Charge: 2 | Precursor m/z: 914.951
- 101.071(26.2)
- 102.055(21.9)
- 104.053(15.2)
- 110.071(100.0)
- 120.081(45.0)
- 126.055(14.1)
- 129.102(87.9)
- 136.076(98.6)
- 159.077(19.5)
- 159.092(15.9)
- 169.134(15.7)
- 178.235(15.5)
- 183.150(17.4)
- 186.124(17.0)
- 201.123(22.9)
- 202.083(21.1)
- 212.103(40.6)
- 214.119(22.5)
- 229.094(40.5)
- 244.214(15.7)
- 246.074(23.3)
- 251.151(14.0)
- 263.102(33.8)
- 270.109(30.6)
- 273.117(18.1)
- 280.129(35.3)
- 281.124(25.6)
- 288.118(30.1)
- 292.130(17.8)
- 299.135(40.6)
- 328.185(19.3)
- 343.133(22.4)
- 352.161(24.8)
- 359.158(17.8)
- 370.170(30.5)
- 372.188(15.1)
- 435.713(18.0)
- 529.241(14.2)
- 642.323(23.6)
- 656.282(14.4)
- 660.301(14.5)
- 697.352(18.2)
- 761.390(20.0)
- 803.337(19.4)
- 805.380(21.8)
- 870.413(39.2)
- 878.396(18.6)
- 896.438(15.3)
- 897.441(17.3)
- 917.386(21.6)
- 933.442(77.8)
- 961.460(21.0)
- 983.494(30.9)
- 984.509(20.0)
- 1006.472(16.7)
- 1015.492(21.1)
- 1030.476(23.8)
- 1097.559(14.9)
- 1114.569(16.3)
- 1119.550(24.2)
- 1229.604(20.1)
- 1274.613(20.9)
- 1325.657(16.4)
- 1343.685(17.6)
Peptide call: ASEAPVGEHQIMSLVNF, probability 99%
Share of listed intensity explained: 30%; Bonds covered: 8 of 16; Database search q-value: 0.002; Protein match: Uncharacterized protein LOC113470385 (LOC113470385, A0A3Q0JCA4); Measured neutral mass: 1827.887 Da; Order not shown by the fragments: A1-S2, P5-V6, G7-H9, M12-V15, N16-F17
Peak labels: 280.129 -> y2 | 1274.613 -> y11 | 159.077 -> b2 | 288.118 -> b3 | 359.158 -> b4 | 878.396 -> b9 | 1006.472 -> b10 | 1119.550 -> b11 | 263.102 -> y2-17 | 870.413 -> y16-18^2 | 270.109 -> b3-18 | 660.301 -> b13-18^2 | 101.071 -> imm Q | 102.055 -> imm E | 104.053 -> imm M | 110.071 -> imm H | 120.081 -> imm F

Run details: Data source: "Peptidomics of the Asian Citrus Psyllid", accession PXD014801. Sampled organism(s): Diaphorina citri. The study develops methods to extract endogenous peptides from the Asian citrus psyllid, the insect vector of the bacteria causing Huanglongbing, and describes its native peptidome with a focus on candidate neuropeptides. Phenol, chloroform/methanol and TCA/acetone extraction methods were compared. Digestion enzyme: none used. Spectra were acquired on Orbitrap Fusion Lumos.